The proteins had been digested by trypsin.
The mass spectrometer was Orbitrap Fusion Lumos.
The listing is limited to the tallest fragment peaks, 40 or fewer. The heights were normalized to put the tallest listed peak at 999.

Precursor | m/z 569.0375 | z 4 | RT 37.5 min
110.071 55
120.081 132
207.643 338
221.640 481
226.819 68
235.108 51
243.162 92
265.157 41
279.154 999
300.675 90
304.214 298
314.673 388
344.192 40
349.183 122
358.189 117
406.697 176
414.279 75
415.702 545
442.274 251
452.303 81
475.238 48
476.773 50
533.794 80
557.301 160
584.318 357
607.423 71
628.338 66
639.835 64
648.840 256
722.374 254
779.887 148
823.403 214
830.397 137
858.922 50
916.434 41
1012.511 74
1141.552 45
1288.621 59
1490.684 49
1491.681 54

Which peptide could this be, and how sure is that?
[TMTpro]-HDASDFETNTEDK[TMTpro]R
Estimated probability: 99%

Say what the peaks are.
- 110.07: imm H
- 120.08: imm F
- 221.64: b1²⁺
- 279.15: b2²⁺
- 304.21: y2²⁺
- 314.67: b3²⁺
- 349.18: b4-H2O²⁺
- 358.19: b4²⁺
- 406.70: b5-H2O²⁺
- 414.28: a1
- 415.70: b5²⁺
- 442.27: b1
- 476.77: y5²⁺
- 533.79: y6²⁺
- 557.30: b2
- 584.32: y7²⁺
- 607.42: y2
- 628.34: b3
- 639.84: y8-H2O²⁺
- 648.84: y8²⁺
- 722.37: y9²⁺
- 779.89: y10²⁺
- 823.40: y11²⁺
- 830.40: b5
- 858.92: y12²⁺
- 916.43: y13²⁺

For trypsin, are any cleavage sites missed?
1 found, after K13.

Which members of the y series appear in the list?
y2, y5, y6, y7, y8, y9, y10, y11, y12 and y13.

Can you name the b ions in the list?
b1, b2, b3, b4 and b5.

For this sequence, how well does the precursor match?
m/z (calc) = 569.0377; error = -0.4 ppm.